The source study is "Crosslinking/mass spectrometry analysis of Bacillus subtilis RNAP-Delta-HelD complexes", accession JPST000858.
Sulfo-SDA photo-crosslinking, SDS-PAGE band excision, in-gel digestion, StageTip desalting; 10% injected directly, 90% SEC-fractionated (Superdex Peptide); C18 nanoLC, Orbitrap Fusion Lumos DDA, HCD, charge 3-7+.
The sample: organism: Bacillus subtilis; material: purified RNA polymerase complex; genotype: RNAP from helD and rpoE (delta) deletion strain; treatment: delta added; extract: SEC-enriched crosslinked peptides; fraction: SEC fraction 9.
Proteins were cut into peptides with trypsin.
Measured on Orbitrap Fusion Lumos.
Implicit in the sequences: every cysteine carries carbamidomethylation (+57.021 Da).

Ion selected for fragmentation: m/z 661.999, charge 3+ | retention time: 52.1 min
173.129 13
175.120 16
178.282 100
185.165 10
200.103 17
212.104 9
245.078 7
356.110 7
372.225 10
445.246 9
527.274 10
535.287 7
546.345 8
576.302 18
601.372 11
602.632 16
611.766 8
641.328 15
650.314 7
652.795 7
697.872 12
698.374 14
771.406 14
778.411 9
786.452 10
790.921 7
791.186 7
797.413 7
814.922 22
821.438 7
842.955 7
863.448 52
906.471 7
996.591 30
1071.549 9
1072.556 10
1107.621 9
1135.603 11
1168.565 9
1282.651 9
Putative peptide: GSNPSFILDFQKDYPGAK - 0.99
Elemental formula: C91H134N22O28
Bonds covered: 12 of 17
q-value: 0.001
Neutral mass: 1982.975 Da
Order not fixed by the main ion series: G1-N3, P15-K18
Interpreted peaks: 372.225 (y4) | 445.246 (internal PSFI) | 527.274 (y9²⁺) | 535.287 (y5) | 641.328 (y11²⁺) | 650.314 (y6) | 697.872 (y12²⁺) | 698.374 (y12²⁺ M+1) | 771.406 (y13²⁺) | 778.411 (y7) | 814.922 (y14²⁺) | 863.448 (y15²⁺) | 906.471 (y8) | 1168.565 (y10)